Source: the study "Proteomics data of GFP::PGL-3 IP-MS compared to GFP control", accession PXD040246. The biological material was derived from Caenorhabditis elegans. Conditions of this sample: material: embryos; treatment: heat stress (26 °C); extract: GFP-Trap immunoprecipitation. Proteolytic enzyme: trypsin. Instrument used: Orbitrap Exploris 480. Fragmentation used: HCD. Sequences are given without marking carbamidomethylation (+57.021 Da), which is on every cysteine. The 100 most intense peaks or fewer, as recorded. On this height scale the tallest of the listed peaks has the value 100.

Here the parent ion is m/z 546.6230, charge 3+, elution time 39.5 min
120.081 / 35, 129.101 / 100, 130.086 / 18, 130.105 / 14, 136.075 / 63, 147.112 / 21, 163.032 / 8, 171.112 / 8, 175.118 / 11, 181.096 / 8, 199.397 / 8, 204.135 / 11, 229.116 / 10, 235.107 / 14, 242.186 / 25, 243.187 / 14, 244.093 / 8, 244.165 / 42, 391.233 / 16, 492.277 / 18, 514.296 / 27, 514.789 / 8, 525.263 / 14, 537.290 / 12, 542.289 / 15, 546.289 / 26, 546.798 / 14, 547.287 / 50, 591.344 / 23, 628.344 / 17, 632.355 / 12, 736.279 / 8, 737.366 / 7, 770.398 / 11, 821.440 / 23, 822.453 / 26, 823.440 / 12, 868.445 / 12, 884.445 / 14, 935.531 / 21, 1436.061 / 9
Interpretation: KVAENLDNYVTFPK - 0.99
Mods: none | Chemical formula: C75H116N18O23 | Theoretical neutral mass: 1636.8461 Da | Precursor error: +0.7 ppm | Share of listed intensity explained: 59% | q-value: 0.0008 | Protein match: Multifunctional fusion protein (alh-6, G5EC31) | Location: 297-310 | Protein's organism: Caenorhabditis elegans | Neutral mass: 1636.847 Da | Order not fixed by the main ion series: K1-N5, L6-D7
What each peak is:
120.081  imm. F
129.101  y1-18
130.086  y1-17
130.105  y1-18 isotope
136.075  imm. Y
147.112  y1
171.112  internal VA
229.116  internal LD
244.093  internal EN
244.165  y2
391.233  y3
492.277  y4
514.296  a5
525.263  b5-17
542.289  b5
591.344  y5
737.366  b13-18^2
770.398  b7
868.445  y7
884.445  b8